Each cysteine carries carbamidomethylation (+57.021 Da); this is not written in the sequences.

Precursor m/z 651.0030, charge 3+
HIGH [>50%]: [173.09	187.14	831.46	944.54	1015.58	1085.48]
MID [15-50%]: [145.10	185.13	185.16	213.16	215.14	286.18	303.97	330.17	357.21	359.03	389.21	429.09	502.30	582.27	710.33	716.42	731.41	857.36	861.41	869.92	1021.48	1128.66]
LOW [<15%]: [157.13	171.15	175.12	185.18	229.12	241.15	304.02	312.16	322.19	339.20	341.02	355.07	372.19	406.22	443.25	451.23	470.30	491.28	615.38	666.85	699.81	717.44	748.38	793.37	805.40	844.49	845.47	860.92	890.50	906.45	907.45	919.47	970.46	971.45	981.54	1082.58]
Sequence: IVENYSYTHLSAGDLLR
Est. probability: 99%
PTMs: none
Elemental formula: C87H135N23O28
Error: +1.3 ppm
Share of listed intensity explained: 19%
Bond coverage: 10 of 16
Protein's organism: Danio rerio
Neutral mass: 1949.987 Da
Ion assignments: 185.16 a2; 869.92 y15^2; 731.41 y7; 861.41 y15-17^2; 213.16 b2; 805.40 y14^2; 844.49 y8; 919.47 y16^2; 970.46 b8; 175.12 y1; 1082.58 y10; 666.85 y12^2; 860.92 y15-18^2; 748.38 y13^2; 981.54 y9; 491.28 y9^2
Further peaks fit a co-eluting peptide: TAIAIDTIINQK, 2+, precursor 650.88. Ions: 173.09 b2; 286.18 b3; 357.21 b4; 389.21 y3; 502.30 y4; 615.38 y5; 831.46 y7; 944.54 y8; 1015.58 y9; 1128.66 y10

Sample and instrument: The sample under study is from Danio rerio. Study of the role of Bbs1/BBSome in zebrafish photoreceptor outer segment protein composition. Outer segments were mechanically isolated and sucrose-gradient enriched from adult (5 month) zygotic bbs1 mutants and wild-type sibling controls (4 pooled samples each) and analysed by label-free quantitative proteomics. Digestion: trypsin. Instrument = Q Exactive HF; fragmentation = HCD.